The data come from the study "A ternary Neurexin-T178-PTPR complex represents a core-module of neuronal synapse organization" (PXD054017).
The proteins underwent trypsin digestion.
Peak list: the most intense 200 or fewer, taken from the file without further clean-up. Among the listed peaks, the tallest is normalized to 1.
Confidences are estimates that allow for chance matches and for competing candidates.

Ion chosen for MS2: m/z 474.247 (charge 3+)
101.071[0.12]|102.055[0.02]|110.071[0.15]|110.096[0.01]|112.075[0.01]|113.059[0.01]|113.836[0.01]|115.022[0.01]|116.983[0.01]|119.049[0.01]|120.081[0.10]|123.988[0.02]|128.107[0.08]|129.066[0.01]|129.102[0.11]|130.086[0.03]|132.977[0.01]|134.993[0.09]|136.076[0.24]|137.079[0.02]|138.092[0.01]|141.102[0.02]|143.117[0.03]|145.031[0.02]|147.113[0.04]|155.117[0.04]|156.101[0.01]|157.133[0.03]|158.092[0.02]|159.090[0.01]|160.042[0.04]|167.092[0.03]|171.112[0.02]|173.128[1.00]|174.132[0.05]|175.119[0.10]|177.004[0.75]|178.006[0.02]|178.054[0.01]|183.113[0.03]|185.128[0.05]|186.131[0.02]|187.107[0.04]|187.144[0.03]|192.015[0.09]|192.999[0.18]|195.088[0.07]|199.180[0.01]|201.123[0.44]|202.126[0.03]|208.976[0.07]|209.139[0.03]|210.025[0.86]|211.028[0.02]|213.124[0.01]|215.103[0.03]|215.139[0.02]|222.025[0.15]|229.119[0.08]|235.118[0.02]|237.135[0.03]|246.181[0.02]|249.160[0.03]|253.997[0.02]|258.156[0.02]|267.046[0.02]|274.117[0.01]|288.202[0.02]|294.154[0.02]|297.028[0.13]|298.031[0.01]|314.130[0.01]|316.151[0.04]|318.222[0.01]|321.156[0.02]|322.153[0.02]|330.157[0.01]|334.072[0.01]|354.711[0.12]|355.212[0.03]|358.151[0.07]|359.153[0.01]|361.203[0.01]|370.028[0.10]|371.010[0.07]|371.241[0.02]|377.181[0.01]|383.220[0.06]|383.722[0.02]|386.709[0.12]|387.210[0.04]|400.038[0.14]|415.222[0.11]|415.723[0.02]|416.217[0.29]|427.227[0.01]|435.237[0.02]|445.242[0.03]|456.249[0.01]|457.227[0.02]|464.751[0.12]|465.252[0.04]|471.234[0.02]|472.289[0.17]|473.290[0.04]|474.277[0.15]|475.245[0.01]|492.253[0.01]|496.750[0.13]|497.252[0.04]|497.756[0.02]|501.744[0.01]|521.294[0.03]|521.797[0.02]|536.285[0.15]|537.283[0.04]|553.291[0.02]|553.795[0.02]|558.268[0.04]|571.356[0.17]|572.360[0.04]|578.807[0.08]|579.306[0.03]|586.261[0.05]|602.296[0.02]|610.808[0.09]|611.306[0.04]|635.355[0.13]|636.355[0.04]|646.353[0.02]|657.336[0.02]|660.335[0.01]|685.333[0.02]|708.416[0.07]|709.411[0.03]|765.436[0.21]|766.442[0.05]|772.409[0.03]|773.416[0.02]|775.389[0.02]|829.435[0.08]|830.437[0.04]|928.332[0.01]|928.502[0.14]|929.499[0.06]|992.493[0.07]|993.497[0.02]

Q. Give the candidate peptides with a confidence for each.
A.
1) TVDIYGHVTLM[Oxidation]R (99%)

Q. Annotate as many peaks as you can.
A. 175.12: y1 +R, 322.15: y2 +M[Oxidation], 435.24: y3 +L, 536.29: y4 +T, 635.36: y5 +V, 772.41: y6 +H, 386.71: y6^2, 829.44: y7 +G, 415.22: y7^2, 992.49: y8 +Y, 496.75: y8^2, 553.29: y9^2 +I, 610.81: y10^2 +D, 660.34: y11^2 +V, 201.12: b2 +TV, 316.15: b3 +D, 158.09: y1-17, 258.16: y2-64, 371.24: y3-64, 472.29: y4-64, 571.36: y5-64, 708.42: y6-64, 354.71: y6-64^2, 765.44: y7-64, 383.22: y7-64^2, 928.50: y8-64, 464.75: y8-64^2, 521.29: y9-64^2, 578.81: y10-64^2, 602.30: y10-17^2, 183.11: b2-18, 173.13: a2, 294.15: internal GHV, 358.15: internal YGH, 471.23: internal IYGH, 110.07: H immonium, 136.08: Y immonium, 137.08: Y immonium isotope, 174.13: a2 isotope, 202.13: b2 isotope, 355.21: y6-64^2 isotope, 359.15: internal YGH isotope, 383.72: y7-64^2 isotope, 387.21: y6^2 isotope, 415.72: y7^2 isotope, 465.25: y8-64^2 isotope, 473.29: y4-64 isotope, 497.25: y8^2 isotope, 497.76: y8^2 2nd isotope, 521.80: y9-64^2 isotope, 537.28: y4 isotope, 553.80: y9^2 isotope, 572.36: y5-64 isotope, 579.31: y10-64^2 isotope, 611.31: y10^2 isotope, 636.36: y5 isotope, 766.44: y7-64 isotope, 773.42: y6 isotope, 830.44: y7 isotope, 929.50: y8-64 isotope, 993.50: y8 isotope